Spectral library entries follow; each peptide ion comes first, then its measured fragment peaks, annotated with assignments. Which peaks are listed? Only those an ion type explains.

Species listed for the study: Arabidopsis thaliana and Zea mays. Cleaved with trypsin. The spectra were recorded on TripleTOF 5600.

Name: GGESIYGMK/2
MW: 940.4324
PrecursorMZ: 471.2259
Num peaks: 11
102.059 27 Imm-E
130.091 18 y1-NH3
147.117 27 y1
244.095 41 b3
334.183 39 int IYG
335.176 64 y3
498.233 82 y4
611.337 57 y5
698.342 100 y6
810.377 18 y7-NH3
827.409 18 y7
ID confidence: 99%

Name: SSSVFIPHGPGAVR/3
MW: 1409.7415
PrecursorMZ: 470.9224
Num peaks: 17
147.079 19 a2
175.075 11 b2
235.122 39 int PH
244.102 20 b3-H2O
262.116 15 b3
347.189 16 y7 2+
465.237 11 p-NH3 3+
499.305 22 y5
525.797 48 y10 2+
556.304 15 y6
618.864 30 y12 2+
693.389 11 y7
790.436 100 y8
903.528 22 y9
1050.629 7 y10
1149.653 33 y11
1236.665 63 b13
ID confidence: 99%

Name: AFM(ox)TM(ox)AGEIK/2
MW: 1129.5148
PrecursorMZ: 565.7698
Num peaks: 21
120.081 50 Imm-F
147.113 19 y1
191.115 38 a2
219.113 27 b2
260.204 56 y2
302.147 15 b3-CH4SO
371.196 15 int AGEI
446.273 30 y4
447.714 36 y8-H2O 2+
467.214 18 b4
517.295 61 y5
521.241 19 y9-H2O 2+
530.261 23 y9 2+
556.754 16 p-H2O 2+
664.336 26 y6
701.375 65 y7-CH4SO
747.373 23 y7-H2O
765.380 100 y7
848.427 27 y8-CH4SO
894.411 23 y8-H2O
912.402 49 y8
ID confidence: 99%

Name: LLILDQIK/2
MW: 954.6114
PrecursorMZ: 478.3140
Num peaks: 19
147.116 2 y1
199.185 48 a2
227.178 27 b2
242.159 2 int QI
244.098 4 int DQ
260.204 2 y2
340.271 3 b3
357.184 10 int LDQ
370.250 4 y3-H2O
371.224 3 y3-NH3
388.267 3 y3
470.266 4 int ILDQ
503.292 22 y4
598.366 2 y5-H2O
616.369 24 y5
711.452 2 y6-H2O
729.452 100 y6
809.547 2 b7
842.527 20 y7
ID confidence: 99%